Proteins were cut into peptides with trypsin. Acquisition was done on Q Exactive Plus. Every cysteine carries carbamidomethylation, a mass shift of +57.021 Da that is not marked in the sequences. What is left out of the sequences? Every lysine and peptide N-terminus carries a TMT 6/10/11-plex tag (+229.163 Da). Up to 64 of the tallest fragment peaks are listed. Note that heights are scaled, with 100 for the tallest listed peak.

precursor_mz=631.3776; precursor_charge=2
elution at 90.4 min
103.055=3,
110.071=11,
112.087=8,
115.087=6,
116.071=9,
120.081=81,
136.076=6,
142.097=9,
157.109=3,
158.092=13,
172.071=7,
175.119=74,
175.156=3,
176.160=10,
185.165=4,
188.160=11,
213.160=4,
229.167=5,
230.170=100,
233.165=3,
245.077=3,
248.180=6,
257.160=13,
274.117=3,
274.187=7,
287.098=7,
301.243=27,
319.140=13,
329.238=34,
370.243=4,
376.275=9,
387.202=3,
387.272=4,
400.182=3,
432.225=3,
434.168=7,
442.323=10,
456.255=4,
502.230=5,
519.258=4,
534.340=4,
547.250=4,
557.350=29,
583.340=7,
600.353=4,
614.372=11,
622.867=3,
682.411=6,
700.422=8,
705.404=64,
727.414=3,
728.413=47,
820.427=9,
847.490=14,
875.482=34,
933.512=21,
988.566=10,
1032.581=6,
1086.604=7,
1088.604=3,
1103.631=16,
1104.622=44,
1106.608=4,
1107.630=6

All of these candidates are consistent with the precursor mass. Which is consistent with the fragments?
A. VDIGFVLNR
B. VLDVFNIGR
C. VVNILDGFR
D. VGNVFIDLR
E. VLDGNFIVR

(E)
The b and y ions that match come to 6 for A, 7 for B, 3 for C, 3 for D and 14 for E.

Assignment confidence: 0.99
Peak labels: y1 175.119, y2 274.187, y3 387.272, y4 534.340, y6 705.404, y7 820.427, y8 933.512, b1 329.238, b2 442.323, b3 557.350, b4 614.372, b5 728.413, b6 875.482, b7 988.566, y1-H2O 157.109, y1-NH3 158.092, y2-NH3 257.160, y3-NH3 370.243, a1 301.243, a5 700.422, a6 847.490, prec-NH3++ 622.867, internal GN 172.071, internal IV-CO 185.165, internal IV 213.160, internal DGN 287.098, internal GNF 319.140, internal LDGN 400.182, internal GNFI 432.225, internal DGNF 434.168, R-NH3 immonium 112.087, F immonium 120.081, intact tag 230.170